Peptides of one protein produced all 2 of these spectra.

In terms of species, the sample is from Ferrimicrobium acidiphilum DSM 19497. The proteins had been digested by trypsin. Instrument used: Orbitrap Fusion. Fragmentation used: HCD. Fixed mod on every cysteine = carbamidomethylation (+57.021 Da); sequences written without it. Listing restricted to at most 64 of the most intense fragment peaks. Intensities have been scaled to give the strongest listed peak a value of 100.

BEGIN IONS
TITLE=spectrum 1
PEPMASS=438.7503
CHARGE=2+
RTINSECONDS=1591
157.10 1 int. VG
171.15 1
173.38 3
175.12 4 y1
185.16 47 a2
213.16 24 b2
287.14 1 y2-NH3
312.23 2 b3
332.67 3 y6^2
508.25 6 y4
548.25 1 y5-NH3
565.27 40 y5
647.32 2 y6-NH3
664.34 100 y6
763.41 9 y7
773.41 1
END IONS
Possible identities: {"LVVGGFER": 0.99}

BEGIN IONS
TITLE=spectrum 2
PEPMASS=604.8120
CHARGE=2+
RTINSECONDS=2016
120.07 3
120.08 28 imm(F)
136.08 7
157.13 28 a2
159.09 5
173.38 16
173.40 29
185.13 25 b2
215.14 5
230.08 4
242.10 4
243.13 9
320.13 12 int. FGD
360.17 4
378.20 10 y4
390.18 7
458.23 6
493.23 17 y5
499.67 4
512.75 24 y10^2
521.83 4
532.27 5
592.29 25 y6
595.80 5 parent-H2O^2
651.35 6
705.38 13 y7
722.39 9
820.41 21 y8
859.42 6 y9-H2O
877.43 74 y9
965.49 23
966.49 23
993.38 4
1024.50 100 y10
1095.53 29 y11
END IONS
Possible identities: {"LAFGDLVDSSGK": 0.99}

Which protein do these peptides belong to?
Lysine--tRNA ligase (lysS, A0A0D8FV51).

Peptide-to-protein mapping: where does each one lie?
LAFGDLVDSSGK (58-69), LVVGGFER (220-227).

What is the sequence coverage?
In residues: 20 of 480, or 4%.